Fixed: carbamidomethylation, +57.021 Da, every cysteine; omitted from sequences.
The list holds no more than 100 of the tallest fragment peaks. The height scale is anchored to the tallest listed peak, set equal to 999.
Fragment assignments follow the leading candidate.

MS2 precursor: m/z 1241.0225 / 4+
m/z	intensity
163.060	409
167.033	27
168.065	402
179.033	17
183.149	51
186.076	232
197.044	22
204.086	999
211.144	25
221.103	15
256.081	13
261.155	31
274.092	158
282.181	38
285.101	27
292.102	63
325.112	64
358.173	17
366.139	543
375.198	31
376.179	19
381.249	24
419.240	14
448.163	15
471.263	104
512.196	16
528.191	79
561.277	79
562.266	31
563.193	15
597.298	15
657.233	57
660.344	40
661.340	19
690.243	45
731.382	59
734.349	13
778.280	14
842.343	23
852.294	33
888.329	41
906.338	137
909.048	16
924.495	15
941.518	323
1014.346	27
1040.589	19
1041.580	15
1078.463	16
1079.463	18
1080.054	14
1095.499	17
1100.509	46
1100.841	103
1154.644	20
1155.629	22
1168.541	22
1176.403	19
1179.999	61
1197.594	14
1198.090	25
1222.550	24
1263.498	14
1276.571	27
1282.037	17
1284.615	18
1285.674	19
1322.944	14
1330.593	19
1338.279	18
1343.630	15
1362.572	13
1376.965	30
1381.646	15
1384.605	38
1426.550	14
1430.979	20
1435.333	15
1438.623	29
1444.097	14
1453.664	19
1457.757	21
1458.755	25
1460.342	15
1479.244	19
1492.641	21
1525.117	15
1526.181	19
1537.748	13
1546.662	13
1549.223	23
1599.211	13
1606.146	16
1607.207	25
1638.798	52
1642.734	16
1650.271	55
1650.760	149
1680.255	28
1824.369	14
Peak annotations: none made
Best candidate: no reliable match

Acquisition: Peptides were produced with trypsin as the protease. Fragmentation used: HCD.